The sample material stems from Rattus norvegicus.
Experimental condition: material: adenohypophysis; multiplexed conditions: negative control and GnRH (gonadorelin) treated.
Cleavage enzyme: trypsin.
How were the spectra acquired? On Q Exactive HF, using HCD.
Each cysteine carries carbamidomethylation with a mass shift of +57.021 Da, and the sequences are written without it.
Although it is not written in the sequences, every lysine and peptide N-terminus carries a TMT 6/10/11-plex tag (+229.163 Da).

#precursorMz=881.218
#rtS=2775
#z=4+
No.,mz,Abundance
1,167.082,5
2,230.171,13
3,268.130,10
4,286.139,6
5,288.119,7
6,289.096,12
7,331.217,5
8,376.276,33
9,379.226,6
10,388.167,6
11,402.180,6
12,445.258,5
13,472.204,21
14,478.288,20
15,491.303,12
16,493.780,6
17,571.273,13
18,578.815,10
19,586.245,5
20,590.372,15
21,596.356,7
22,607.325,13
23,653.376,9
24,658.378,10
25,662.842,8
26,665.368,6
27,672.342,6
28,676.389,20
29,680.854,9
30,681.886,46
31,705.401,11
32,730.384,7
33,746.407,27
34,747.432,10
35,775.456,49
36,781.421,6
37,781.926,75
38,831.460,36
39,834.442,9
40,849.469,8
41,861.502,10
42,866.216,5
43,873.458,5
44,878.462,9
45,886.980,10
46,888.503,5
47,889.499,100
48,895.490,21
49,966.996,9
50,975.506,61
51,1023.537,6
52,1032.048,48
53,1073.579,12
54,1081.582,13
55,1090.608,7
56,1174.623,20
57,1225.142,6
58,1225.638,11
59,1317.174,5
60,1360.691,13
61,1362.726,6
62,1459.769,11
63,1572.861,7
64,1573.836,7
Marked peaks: whole tag = 230.17; int(PST-H2O) = 268.13; int(PST) = 286.14; int(TGE) = 288.12; int(CQ) = 289.10; b1 = 331.22; y1 = 376.28; int(CQV) = 388.17; int(ICQ) = 402.18; int(PSTGE) = 472.20; b2 = 478.29; y2 = 491.30; int(PSTGEV) = 571.27; y3 = 590.37; y6^2 = 596.36; y7^2 = 653.38; b4-H2O = 658.38; b4 = 676.39; y8^2 = 681.89; y4 = 705.40; y9^2 = 746.41; b5 = 775.46; y10^2 = 781.93; y11^2 = 831.46; y5 = 834.44; a6 = 861.50; y20^3 = 878.46; y12-NH3^2 = 886.98; b6 = 889.50; y12^2 = 895.49; y13-NH3^2 = 967.00; y13^2 = 975.51; y14-NH3^2 = 1023.54; y14^2 = 1032.05; b8 = 1073.58; y15^2 = 1081.58; b9 = 1174.62; y18^2 = 1225.14; y18^2 13C = 1225.64; y20^2 = 1317.17; b11 = 1360.69; b12 = 1459.77; b13 = 1572.86
Call: TFPTVNPSTGEVICQVAEGNKEDVDK (99%)
Calculated monoisotopic mass: 3520.8328 Da; Protein's organism: Rattus norvegicus; Measured neutral mass: 3520.843 Da